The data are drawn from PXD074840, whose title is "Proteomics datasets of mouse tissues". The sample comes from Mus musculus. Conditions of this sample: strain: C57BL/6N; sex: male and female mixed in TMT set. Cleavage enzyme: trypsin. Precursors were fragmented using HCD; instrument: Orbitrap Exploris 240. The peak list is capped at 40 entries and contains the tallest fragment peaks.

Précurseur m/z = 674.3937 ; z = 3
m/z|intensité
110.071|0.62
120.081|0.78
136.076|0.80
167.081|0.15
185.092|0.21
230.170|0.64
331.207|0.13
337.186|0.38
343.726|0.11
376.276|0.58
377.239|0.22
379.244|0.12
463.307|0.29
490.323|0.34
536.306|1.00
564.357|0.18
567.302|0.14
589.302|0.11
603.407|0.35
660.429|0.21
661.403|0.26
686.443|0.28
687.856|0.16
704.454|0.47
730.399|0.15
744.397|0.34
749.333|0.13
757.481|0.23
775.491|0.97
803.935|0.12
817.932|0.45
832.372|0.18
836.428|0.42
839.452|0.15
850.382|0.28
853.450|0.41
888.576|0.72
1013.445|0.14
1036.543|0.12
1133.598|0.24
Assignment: [TMT6plex]-FIITALPSIYHC[Carbamidomethyl]K[TMT6plex] 99%
PTMs: a TMT 6/10/11-plex tag on the N-terminus, carbamidomethylation on C12 and a TMT 6/10/11-plex tag on K13; Explained intensity: 71%; Order taken from the database: S8-I9
Peak annotations: 376.276 y1 +K[TMT6plex], 536.306 y2 +C[Carbamidomethyl], 337.186 y3^2 +H, 836.428 y4 +Y, 1036.543 y6 +SI, 1133.598 y7 +P, 567.302 y7^2, 377.239 b1 +[TMT6plex]-F, 490.323 b2 +I, 603.407 b3 +I, 704.454 b4 +T, 775.491 b5 +A, 888.576 b6 +L, 686.443 b4-H2O, 757.481 b5-H2O, 167.081 PS-H2O internal, 185.092 PS internal, 110.071 H immonium, 120.081 F immonium, 136.076 Y immonium, 230.170 tag ion